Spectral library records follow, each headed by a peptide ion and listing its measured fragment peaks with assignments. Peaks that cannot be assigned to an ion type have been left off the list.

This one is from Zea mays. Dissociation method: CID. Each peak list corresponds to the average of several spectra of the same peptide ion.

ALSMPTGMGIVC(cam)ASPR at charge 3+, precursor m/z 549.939
254.144 11 b3-H2O
255.139 7 y2-NH3
272.153 12 b3
430.232 31 y4
444.186 9 internal-PTGMG
557.271 12 internal-PTGMGI
590.261 100 y5
623.295 22 y12^2
658.313 10 b7
689.329 94 y6
802.411 10 y7
828.359 11 b9-H2O
846.376 19 b9
859.434 30 y8
959.454 5 b10
960.456 6 b10 13C
990.471 5 y9
1047.493 15 y10
Conf.: 99%

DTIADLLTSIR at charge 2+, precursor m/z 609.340
199.065 2 b2-H2O
217.077 4 b2
288.199 2 y2
312.149 17 b3-H2O
330.158 6 b3
375.228 6 y3
383.185 2 b4-H2O
401.196 4 b4
458.265 1 y4-H2O
476.275 25 y4
498.210 3 b5-H2O
516.220 10 b5
571.346 2 y5-H2O
589.357 38 y5
600.329 2 precursor-H2O^2
601.310 3 a6
602.303 2 a6 13C
611.295 3 b6-H2O
629.304 5 b6
702.438 35 y6
742.383 2 b7
799.455 3 y7-H2O
800.446 1 y7-H2O 13C
817.464 67 y7
825.421 1 b8-H2O
870.490 4 y8-H2O
871.483 3 y8-H2O 13C
872.501 2 y8-H2O 13C2
888.501 100 y8
1001.584 18 y9
Conf.: 99%

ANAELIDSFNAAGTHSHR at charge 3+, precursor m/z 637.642
386.159 25 b4
482.218 17 b5-NH3
499.244 20 b5
536.258 18 y4
592.770 39 y11^2
593.272 45 y11^2 13C
650.285 100 y12^2
694.328 51 y6
706.829 94 y13^2
763.368 75 y14^2
765.367 50 y7
827.891 47 y15^2
836.400 36 y8
863.401 59 y16^2
950.444 44 y9
Conf.: 99%

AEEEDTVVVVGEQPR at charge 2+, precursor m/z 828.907
330.124 11 b3
529.264 13 y4
574.188 16 b5
586.286 83 y5
657.226 16 b6-H2O
675.237 30 b6
685.353 68 y6
756.292 41 b7-H2O
774.304 39 b7
784.420 89 y7
819.889 12 precursor-H2O^2
855.359 17 b8-H2O
873.373 24 b8
883.487 100 y8
972.441 18 b9
982.555 23 y9
1083.603 18 y10
1198.633 12 y11
Conf.: 99%

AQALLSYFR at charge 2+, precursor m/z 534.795
468.210 4 y3-NH3
485.234 5 y3
490.766 3 y8-NH3^2
572.274 52 y4
685.357 68 y5
780.422 6 y6-H2O
781.438 3 y6-H2O 13C
798.444 39 y6
869.475 100 y7
980.503 4 y8-NH3
Conf.: 99%